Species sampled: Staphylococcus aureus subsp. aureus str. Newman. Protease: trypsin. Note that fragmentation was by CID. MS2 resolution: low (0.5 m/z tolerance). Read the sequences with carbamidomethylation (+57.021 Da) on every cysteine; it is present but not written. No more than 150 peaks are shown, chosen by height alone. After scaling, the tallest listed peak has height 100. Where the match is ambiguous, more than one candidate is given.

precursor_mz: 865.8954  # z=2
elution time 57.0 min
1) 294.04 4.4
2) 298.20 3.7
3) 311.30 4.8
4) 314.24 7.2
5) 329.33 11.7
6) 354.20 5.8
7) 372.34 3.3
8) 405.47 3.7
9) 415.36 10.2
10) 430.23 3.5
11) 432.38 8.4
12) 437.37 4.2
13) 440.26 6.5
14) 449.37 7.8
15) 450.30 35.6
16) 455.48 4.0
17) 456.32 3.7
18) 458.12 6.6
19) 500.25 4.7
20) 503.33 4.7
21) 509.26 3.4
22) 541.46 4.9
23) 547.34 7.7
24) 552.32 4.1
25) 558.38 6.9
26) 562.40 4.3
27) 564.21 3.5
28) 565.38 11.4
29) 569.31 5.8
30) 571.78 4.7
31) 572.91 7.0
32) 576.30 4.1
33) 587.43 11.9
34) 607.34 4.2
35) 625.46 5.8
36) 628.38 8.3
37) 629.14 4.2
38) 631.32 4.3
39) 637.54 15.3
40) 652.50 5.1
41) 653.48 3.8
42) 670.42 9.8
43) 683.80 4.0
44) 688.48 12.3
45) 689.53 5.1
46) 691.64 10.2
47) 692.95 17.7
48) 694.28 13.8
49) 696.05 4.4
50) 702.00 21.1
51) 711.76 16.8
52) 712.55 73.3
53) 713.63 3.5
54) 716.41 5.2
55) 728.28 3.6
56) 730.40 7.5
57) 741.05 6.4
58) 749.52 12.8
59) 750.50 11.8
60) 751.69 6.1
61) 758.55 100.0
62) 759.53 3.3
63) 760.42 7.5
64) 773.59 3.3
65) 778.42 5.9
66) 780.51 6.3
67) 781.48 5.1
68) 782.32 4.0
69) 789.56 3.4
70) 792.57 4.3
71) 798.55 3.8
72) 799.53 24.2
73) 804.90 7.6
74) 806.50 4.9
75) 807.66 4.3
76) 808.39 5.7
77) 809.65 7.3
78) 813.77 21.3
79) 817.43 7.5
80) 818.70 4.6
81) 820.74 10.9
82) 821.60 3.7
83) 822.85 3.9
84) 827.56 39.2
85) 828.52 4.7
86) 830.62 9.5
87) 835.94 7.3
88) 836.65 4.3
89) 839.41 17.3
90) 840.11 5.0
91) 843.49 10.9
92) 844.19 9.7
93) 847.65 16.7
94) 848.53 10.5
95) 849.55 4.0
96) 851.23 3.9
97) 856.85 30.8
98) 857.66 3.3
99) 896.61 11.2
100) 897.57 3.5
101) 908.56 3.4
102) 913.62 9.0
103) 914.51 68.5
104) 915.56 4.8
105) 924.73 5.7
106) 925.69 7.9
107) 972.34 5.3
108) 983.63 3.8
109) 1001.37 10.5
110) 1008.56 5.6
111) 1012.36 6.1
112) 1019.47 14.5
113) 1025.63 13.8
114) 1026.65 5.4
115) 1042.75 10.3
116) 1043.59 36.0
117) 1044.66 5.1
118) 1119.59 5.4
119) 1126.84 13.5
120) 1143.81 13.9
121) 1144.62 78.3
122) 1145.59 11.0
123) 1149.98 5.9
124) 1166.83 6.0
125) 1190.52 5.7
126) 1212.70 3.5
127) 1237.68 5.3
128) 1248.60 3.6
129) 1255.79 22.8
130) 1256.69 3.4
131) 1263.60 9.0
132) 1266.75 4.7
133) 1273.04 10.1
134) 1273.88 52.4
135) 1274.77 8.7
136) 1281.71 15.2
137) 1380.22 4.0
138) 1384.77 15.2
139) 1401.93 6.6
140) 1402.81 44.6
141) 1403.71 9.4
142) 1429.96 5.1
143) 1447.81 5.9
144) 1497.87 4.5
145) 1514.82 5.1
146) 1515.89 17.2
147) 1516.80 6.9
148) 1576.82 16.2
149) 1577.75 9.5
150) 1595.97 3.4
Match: SQIEETESDFDR(+10)EK(+8) (confidence 0.99)
Calculated mass: 1729.7762 Da
Error: +0.1 ppm
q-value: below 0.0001
Organism: Staphylococcus aureus
Measured neutral mass: 1729.776 Da
Peak annotations: 450.30: y3, 565.38: y4, 712.55: y5, 827.56: y6, 914.51: y7, 1043.59: y8, 1144.62: y9, 1273.88: y10, 637.54: y10++, 1402.81: y11, 702.00: y11++, 1515.89: y12, 758.55: y12++, 329.33: b3, 587.43: b5, 688.48: b6, 817.43: b7, 1019.47: b9, 1281.71: b11, 1447.81: b12, 1576.82: b13, 432.38: y3-H2O, 896.61: y7-H2O, 1025.63: y8-H2O, 1255.79: y10-H2O, 1384.77: y11-H2O, 1497.87: y12-H2O, 311.30: b3-H2O, 569.31: b5-H2O, 670.42: b6-H2O, 799.53: b7-H2O, 1263.60: b11-H2O, 856.85: prec-H2O++, 689.53: b6 iso1, 713.63: y5 iso1, 828.52: y6 iso1, 915.56: y7 iso1, 1044.66: y8 iso1, 1145.59: y9 iso1, 1274.77: y10 iso1, 1403.71: y11 iso1, 1516.80: y12 iso1, 1577.75: b13 iso1